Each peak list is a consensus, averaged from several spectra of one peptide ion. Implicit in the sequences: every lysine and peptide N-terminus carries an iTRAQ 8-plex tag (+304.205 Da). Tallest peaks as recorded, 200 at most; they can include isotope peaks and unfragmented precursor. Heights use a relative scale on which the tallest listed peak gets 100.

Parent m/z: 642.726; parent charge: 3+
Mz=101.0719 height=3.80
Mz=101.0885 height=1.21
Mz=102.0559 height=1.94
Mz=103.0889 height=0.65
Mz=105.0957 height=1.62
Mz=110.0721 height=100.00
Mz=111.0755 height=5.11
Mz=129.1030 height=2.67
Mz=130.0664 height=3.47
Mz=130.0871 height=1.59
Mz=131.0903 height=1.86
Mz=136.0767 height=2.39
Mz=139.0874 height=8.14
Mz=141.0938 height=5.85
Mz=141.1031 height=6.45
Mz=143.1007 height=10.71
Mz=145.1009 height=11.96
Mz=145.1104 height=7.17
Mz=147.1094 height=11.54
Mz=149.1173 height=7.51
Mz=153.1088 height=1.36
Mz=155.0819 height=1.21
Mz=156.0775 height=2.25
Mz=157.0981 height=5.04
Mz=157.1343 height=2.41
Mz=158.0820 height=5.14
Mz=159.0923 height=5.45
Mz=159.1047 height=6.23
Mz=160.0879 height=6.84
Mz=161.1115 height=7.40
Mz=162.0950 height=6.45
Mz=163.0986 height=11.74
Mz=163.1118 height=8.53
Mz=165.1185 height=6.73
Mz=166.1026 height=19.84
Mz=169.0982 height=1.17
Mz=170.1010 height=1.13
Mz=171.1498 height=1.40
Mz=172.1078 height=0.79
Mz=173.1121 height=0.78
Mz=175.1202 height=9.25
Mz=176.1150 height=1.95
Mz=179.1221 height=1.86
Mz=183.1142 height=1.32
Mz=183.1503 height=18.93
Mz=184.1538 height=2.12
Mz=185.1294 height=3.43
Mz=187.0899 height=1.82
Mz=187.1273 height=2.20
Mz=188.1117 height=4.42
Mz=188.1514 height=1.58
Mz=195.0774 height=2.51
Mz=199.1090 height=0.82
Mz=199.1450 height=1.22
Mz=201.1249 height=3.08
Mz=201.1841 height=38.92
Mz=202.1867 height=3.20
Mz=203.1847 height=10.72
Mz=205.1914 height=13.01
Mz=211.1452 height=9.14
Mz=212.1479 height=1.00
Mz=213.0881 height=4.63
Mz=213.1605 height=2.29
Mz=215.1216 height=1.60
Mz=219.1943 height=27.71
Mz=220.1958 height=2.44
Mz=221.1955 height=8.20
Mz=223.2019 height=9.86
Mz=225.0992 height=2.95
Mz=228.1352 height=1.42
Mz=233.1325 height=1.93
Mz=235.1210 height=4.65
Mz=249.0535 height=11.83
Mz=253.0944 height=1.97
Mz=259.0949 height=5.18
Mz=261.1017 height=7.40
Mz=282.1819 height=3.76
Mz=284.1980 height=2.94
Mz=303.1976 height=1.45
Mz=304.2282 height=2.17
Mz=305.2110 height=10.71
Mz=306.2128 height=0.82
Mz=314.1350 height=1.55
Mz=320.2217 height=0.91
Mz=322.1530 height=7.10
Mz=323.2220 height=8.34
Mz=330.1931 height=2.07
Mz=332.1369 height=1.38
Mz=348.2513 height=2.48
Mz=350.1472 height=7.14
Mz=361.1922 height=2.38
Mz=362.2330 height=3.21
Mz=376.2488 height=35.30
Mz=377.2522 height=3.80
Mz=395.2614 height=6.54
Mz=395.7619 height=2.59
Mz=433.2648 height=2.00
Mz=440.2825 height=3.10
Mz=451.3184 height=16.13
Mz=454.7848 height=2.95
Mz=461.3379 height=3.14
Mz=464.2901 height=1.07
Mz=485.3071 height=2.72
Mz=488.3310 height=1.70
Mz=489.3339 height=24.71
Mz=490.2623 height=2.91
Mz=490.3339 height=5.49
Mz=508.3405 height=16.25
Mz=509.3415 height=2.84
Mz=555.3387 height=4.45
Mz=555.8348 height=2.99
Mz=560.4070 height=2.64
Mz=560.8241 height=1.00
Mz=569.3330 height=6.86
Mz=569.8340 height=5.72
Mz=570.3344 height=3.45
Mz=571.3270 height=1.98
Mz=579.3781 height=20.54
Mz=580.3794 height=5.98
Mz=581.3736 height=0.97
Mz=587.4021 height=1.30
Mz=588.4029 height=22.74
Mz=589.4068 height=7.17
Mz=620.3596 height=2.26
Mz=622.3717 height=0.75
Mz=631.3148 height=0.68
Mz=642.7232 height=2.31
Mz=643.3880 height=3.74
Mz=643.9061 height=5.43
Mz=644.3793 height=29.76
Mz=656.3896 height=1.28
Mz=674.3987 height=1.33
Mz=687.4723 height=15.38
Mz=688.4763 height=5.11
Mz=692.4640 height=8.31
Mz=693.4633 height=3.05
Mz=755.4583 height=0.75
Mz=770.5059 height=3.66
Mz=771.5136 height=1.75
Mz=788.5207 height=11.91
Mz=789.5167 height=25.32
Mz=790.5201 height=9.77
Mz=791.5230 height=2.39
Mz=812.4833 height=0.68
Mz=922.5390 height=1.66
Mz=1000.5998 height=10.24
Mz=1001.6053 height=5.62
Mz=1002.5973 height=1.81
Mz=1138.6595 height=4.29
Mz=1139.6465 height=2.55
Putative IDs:
#1 AIVVTPDHPLAGK (0.99)
Mods: only the fixed ones | Elemental formula: C74[13C]14H148N22[15N]2O23 | Bonds covered: 11 of 12 | Organism: Escherichia coli | Residues whose order the peaks leave open: P6-D7
Annotated peaks: 110.0721 imm(H); 111.0755 imm(H) M+1; 157.1343 internal-LA-CO; 171.1498 internal-VV-CO; 183.1142 internal-VT-H2O; 183.1503 internal-PL-CO; 184.1538 internal-PL-CO M+1; 185.1294 internal-LA; 199.1090 internal-TP; 199.1450 internal-VV; 201.1249 internal-VT; 211.1452 internal-PL; 212.1479 internal-PL M+1; 213.0881 internal-PD; 213.1605 internal-IV; 225.0992 internal-DH-CO; 235.1210 internal-HP; 253.0944 internal-DH; 282.1819 internal-PLA; 305.2110 whole tag; 306.2128 whole tag M+1; 314.1350 internal-TPD; 350.1472 internal-PDH; 376.2488 b1; 377.2522 b1 M+1; 395.2614 y5++; 395.7619 y5++ M+1; 451.3184 y1; 461.3379 a2; 489.3339 b2; 490.3339 y2-H2O; 508.3405 y2; 509.3415 y2 M+1; 560.4070 a3; 560.8241 y8-H2O++; 569.3330 b8++; 569.8340 b8++ M+1; 570.3344 b8++ M+2; 579.3781 y3; 580.3794 y3 M+1; 581.3736 y3 M+2; 588.4029 b3; 589.4068 b3 M+1; 620.3596 y9++; 631.3148 internal-PDHPLA; 642.7232 precursor+++; 674.3987 b10++; 687.4723 b4; 688.4763 b4 M+1; 692.4640 y4; 693.4633 y4 M+1; 770.5059 b5-H2O; 771.5136 b5-H2O M+1; 788.5207 b5; 789.5167 y5; 790.5201 y5 M+1; 791.5230 y5 M+2; 1000.5998 b7; 1001.6053 b7 M+1; 1002.5973 b7 M+2; 1138.6595 y8; 1139.6465 y8 M+1

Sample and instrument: Species: Escherichia coli. Fragmentation mode: HCD.